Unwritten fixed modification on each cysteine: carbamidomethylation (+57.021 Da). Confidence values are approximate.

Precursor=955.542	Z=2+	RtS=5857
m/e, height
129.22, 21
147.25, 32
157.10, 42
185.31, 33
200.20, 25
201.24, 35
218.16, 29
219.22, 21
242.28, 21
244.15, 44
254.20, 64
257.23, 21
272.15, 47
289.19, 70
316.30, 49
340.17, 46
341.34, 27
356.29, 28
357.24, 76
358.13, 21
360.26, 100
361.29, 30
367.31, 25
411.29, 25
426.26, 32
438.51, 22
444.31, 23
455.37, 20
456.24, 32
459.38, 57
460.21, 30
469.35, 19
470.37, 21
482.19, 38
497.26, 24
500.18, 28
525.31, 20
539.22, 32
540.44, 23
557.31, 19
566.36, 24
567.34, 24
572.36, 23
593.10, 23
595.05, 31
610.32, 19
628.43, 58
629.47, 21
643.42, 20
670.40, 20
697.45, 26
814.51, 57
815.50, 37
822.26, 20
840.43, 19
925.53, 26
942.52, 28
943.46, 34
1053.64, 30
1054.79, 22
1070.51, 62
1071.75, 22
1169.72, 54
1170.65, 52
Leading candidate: IASLDQLVQQGNALVAAAK
Certainty: 99%
Other candidates: -
Modifications: none
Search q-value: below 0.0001
Taxon: Salmonella phage
Precursor neutral mass: 1909.069 Da
Marked peaks:
  129.22 y1-H2O
  147.25 y1
  157.10 a2
  185.31 b2
  200.20 y2-H2O
  218.16 y2
  244.15 a3
  254.20 b3-H2O
  272.15 b3
  289.19 y3
  360.26 y4
  361.29 y4 M+1
  367.31 b4-H2O
  459.38 y5
  500.18 b5
  572.36 y6
  610.32 b6-H2O
  628.43 b6
  629.47 b6 M+1
  643.42 y7
  814.51 y9
  815.50 y9 M+1
  840.43 b8
  925.53 y10-NH3
  942.52 y10
  1053.64 y11-NH3
  1054.79 y11-NH3 M+1
  1070.51 y11
  1169.72 y12

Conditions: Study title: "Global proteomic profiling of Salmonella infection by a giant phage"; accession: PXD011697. The biological source of the sample is Salmonella phage SPN3US. Sample details: material: cells; medium: M9CA medium with glucose. The digest was prepared with trypsin. Note that the instrument was Orbitrap Fusion Lumos. Fragment tolerance: 0.5 m/z.